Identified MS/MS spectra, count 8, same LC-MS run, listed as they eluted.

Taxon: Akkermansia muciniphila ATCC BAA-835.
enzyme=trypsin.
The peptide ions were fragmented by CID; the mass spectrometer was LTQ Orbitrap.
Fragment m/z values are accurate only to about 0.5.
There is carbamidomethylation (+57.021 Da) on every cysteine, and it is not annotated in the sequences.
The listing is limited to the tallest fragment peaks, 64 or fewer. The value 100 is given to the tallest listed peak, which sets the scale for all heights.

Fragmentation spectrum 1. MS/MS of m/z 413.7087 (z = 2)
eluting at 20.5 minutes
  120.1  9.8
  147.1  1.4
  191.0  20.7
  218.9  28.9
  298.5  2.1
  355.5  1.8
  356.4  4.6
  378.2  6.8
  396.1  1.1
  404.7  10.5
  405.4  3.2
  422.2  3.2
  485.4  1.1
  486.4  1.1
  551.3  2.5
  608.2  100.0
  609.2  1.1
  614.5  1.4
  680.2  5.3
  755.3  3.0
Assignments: 120.1 -> imm. F; 147.1 -> y1; 191.0 -> a2; 218.9 -> b2; 378.2 -> y6²⁺; 404.7 -> p-H2O²⁺; 422.2 -> y3; 551.3 -> y4; 608.2 -> y5; 609.2 -> y5 iso1; 680.2 -> b6; 755.3 -> y6
Peptide: AFGEFQK
Posterior probability: 99%
Mass error: +0.9 ppm; Share of listed intensity explained: 92%; From protein: Aminoglycoside phosphotransferase domain-containing protein (Amuc_0030, B2UL88); Organism: Akkermansia muciniphila; Residues whose order the peaks leave open: F5-Q6

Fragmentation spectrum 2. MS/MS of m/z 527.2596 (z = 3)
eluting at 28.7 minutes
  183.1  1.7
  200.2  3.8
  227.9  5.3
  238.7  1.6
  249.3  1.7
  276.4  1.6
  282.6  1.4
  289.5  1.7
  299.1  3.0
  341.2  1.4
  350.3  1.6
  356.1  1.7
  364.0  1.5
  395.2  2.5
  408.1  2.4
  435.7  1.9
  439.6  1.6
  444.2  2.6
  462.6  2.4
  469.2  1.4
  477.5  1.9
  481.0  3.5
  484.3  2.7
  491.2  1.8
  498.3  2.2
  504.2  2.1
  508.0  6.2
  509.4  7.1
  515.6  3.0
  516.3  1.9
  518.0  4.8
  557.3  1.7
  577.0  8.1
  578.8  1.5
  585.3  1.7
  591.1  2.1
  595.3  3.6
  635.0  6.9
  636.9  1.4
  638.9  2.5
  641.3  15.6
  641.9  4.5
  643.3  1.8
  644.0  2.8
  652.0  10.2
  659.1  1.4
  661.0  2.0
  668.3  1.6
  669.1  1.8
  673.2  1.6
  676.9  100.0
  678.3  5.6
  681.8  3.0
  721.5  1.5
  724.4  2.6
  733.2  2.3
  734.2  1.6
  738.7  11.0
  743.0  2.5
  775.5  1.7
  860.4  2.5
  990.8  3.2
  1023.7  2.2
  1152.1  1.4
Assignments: 200.2 -> a2; 299.1 -> b3; 577.0 -> y9²⁺; 641.3 -> y10²⁺; 676.9 -> y11²⁺; 724.4 -> y12-H2O²⁺; 733.2 -> y12²⁺; 1023.7 -> y8
Peptide: NLAEEDFTEDLKR
Posterior probability: 90%
Mass error: +2.8 ppm; Share of listed intensity explained: 47%; From protein: Peptidase M16 domain protein (Amuc_1312, B2URQ1); Organism: Akkermansia muciniphila; Residues whose order the peaks leave open: D6-R13

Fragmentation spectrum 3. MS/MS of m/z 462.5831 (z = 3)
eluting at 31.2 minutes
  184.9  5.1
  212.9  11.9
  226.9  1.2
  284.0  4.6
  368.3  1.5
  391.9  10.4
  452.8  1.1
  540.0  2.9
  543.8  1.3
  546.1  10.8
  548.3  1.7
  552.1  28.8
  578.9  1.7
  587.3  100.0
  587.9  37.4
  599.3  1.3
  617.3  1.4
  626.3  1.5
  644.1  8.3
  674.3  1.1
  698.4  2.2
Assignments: 184.9 -> a2; 212.9 -> b2; 391.9 -> y9³⁺; 552.1 -> y8²⁺; 587.3 -> y9²⁺; 644.1 -> y10²⁺
Peptide: VIAPWRDPEFR
Posterior probability: 90%
Mass error: +1.7 ppm; Share of listed intensity explained: 70%; From protein: Argininosuccinate synthase (argG, B2UP27); Organism: Akkermansia muciniphila; Residues whose order the peaks leave open: P4-R11

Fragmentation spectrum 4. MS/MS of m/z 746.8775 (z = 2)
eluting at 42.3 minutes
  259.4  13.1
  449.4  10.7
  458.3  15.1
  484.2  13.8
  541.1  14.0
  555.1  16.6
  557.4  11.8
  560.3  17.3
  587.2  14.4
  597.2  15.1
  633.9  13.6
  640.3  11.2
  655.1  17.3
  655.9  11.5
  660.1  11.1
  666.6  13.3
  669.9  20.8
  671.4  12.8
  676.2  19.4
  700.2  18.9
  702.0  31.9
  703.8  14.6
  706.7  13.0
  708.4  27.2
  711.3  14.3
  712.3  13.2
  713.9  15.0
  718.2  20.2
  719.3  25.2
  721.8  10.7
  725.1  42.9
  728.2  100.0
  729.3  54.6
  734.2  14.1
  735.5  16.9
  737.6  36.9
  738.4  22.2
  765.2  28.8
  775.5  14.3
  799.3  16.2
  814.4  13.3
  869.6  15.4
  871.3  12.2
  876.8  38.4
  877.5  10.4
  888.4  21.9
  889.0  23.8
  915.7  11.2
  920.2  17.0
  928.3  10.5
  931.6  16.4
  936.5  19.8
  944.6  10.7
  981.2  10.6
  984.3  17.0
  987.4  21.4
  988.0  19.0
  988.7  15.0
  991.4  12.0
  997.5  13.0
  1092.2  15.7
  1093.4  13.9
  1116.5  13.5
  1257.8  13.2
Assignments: 587.2 -> b6-H2O; 676.2 -> y5; 700.2 -> b7-H2O; 718.2 -> b7; 737.6 -> p-H2O²⁺; 799.3 -> b8-H2O; 888.4 -> y7; 928.3 -> b9-H2O; 987.4 -> y8; 1116.5 -> y9
Peptide: M[+15.9949]TGAEVLVECLVR
Posterior probability: 90%
Mass error: -1.4 ppm; Share of listed intensity explained: 16%; From protein: Acetolactate synthase (Amuc_1650, B2UM25); Organism: Akkermansia muciniphila; Residues whose order the peaks leave open: M1-A4, E9-R13

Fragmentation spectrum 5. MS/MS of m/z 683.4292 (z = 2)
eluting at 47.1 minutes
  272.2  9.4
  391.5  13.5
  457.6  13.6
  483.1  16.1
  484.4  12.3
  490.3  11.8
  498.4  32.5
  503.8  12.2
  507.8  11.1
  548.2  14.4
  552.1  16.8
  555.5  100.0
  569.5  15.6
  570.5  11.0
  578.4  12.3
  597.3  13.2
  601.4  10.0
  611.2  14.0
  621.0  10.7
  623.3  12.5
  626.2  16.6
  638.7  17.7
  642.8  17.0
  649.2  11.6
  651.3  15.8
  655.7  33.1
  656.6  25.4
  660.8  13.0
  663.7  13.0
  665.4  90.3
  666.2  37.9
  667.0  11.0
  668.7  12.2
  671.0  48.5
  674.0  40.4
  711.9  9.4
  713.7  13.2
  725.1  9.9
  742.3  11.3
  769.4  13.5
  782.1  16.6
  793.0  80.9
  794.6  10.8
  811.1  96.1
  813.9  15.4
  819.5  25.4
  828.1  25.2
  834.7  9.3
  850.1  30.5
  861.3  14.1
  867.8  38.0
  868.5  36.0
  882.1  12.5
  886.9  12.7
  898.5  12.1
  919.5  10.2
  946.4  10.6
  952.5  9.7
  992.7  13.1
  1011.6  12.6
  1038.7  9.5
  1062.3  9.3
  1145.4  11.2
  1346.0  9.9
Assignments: 498.4 -> y4; 555.5 -> y5; 597.3 -> b6; 674.0 -> p-H2O²⁺; 769.4 -> y7; 868.5 -> b9; 898.5 -> y8; 1011.6 -> y9
Peptide: IAVALELTGPLLR
Posterior probability: 99%
Mass error: +3.4 ppm; Share of listed intensity explained: 19%; From protein: Succinate--CoA ligase [ADP-forming] subunit beta (sucC, B2UMH5); Organism: Akkermansia muciniphila; Residues whose order the peaks leave open: I1-A4, L7-T8, P10-R13

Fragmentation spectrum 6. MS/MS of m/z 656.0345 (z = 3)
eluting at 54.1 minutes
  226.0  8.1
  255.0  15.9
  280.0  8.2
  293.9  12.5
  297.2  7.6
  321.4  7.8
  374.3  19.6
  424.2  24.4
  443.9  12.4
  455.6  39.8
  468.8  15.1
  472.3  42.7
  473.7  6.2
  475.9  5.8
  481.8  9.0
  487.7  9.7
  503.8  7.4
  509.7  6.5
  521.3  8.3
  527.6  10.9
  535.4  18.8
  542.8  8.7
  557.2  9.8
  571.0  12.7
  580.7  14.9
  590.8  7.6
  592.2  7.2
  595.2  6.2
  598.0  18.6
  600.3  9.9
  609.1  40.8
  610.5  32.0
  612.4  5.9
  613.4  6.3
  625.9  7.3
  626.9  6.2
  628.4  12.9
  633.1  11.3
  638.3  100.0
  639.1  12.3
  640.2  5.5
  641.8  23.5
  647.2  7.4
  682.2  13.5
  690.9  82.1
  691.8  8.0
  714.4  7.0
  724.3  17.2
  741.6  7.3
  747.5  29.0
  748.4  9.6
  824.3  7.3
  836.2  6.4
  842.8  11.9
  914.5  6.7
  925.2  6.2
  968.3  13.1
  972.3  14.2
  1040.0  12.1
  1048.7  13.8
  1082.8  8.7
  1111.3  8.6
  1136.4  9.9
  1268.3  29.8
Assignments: 472.3 -> y4; 641.8 -> y12²⁺; 690.9 -> b14²⁺
Peptide: MNLPAASLNGLVEALPSLR
Posterior probability: 85%
Lower-ranked matches: another sequence or form, 15%
Mass error: +5.0 ppm; Share of listed intensity explained: 15%; From protein: ATP phosphoribosyltransferase (hisG, B2UR48); Organism: Akkermansia muciniphila; Residues whose order the peaks leave open: M1-S7, L8-A14, P16-R19

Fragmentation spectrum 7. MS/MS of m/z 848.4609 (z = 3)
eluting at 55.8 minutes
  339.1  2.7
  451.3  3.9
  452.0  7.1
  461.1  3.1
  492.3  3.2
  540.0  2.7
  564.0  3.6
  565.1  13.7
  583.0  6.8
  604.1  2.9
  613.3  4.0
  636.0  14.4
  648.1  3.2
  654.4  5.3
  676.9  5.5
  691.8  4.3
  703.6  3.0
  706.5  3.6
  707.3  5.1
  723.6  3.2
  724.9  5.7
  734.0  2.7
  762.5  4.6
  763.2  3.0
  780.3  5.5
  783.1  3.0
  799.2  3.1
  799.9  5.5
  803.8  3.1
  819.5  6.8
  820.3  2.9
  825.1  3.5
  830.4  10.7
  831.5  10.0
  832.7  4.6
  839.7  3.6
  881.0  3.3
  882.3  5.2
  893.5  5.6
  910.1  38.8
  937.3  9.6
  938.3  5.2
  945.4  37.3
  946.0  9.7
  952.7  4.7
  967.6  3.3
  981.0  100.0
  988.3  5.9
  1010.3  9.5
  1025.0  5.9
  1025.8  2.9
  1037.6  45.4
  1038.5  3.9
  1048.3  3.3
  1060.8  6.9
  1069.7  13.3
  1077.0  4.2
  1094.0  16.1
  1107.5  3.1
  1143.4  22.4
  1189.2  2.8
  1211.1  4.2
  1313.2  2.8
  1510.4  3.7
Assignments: 452.0 -> b4-H2O; 461.1 -> y4-NH3; 565.1 -> b5-H2O; 583.0 -> b5; 636.0 -> y6; 703.6 -> y13²⁺; 734.0 -> y7-NH3; 910.1 -> y17²⁺; 945.4 -> y18²⁺; 981.0 -> y19²⁺; 1010.3 -> y9; 1037.6 -> y20²⁺; 1094.0 -> y21²⁺; 1143.4 -> y22²⁺
Peptide: EQVLLAAPEGELLAVMKDGTVGFR
Posterior probability: 90%
Mass error: +5.6 ppm; Share of listed intensity explained: 57%; From protein: Beta-hexosaminidase Amuc_2136 (Amuc_2136, B2UPR7); Organism: Akkermansia muciniphila; Residues whose order the peaks leave open: E1-Q2, P8-E11, L12-V15, M16-D18, G19-R24

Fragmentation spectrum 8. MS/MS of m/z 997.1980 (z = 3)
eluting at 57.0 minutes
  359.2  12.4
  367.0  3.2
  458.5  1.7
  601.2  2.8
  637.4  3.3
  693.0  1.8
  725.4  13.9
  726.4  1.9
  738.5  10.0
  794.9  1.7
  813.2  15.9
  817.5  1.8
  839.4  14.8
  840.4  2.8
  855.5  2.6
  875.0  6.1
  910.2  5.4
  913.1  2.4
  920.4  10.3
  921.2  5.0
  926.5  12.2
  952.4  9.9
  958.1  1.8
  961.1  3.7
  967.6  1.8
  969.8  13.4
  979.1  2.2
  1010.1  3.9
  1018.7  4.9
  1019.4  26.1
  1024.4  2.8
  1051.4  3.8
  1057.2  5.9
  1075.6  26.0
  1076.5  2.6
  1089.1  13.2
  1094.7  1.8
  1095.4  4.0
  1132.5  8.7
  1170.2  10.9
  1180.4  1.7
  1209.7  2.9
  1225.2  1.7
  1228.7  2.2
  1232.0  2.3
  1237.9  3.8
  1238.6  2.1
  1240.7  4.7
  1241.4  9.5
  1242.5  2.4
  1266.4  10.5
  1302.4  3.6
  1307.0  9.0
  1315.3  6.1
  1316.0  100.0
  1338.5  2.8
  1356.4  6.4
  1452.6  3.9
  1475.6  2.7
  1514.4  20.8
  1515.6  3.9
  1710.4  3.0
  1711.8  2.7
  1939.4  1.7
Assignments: 359.2 -> y3; 725.4 -> y7; 726.4 -> y7 iso1; 738.5 -> y14²⁺; 813.2 -> b7; 839.4 -> y8; 840.4 -> y8 iso1; 875.0 -> y17²⁺; 952.4 -> y9; 969.8 -> b18²⁺; 1019.4 -> b19²⁺; 1051.4 -> y10; 1057.2 -> b9; 1075.6 -> b20²⁺; 1089.1 -> y21²⁺; 1170.2 -> b10; 1237.9 -> b23²⁺; 1241.4 -> b11; 1242.5 -> b11 iso1; 1266.4 -> b24²⁺; 1307.0 -> b25-H2O²⁺; 1316.0 -> b25²⁺; 1338.5 -> b12-H2O; 1356.4 -> b12; 1475.6 -> y14; 1514.4 -> b14
Peptide: IVPEQDMPFLADGTPVDIVLNPLGVPSR
Posterior probability: 99%
Mass error: +3.1 ppm; Share of listed intensity explained: 72%; From protein: DNA-directed RNA polymerase subunit beta (rpoB, B2UQY2); Organism: Akkermansia muciniphila; Residues whose order the peaks leave open: I1-M7, P8-F9, G13-T14, P15-I18, P22-L23, P26-R28